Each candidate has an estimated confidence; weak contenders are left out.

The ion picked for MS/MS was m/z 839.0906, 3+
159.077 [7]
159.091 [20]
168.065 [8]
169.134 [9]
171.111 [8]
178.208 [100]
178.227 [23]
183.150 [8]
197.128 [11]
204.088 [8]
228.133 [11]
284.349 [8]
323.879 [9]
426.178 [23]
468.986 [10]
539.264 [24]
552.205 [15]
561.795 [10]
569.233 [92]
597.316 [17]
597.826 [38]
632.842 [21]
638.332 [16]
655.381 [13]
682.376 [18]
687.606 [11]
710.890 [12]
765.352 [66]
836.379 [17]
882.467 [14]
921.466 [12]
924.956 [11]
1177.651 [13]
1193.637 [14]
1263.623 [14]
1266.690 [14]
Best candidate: (pyro)-QWAGLVEKVQAAVGASTAPVPSDNH
Estimated probability: 90%
Modified residues: cyclisation to pyroglutamate on the N-terminus; Elemental formula: C111H171N31O36; Calculated mass: 2514.2503 Da; Cleavages seen: 11 of 24; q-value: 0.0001; Protein's organism: Macaca mulatta; Measured neutral mass: 2514.250 Da; Order not shown by the fragments: Q1-G4, E7-Q10, A15-T17, P19-V20, P21-H25
Fragment assignments: [(569.233, "y5"), (765.352, "y7"), (539.264, "b5"), (426.178, "b4"), (632.842, "b12^2+"), (159.091, "imm. W"), (682.376, "b13^2+"), (597.316, "b11^2+"), (836.379, "y8"), (638.332, "b6"), (552.205, "y5-NH3"), (1193.637, "b11"), (710.890, "b14^2+"), (228.133, "int(VQ)"), (197.128, "int(PV)"), (561.795, "b10^2+"), (169.134, "int(PV-CO)"), (159.077, "int(AS)")]

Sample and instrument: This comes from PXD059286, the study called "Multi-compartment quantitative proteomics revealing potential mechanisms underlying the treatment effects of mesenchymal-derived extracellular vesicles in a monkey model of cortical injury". In terms of species, the sample is from Macaca mulatta. The proteins underwent trypsin digestion. The mass spectrometer used was Orbitrap Fusion Lumos, with HCD as the fragmentation method.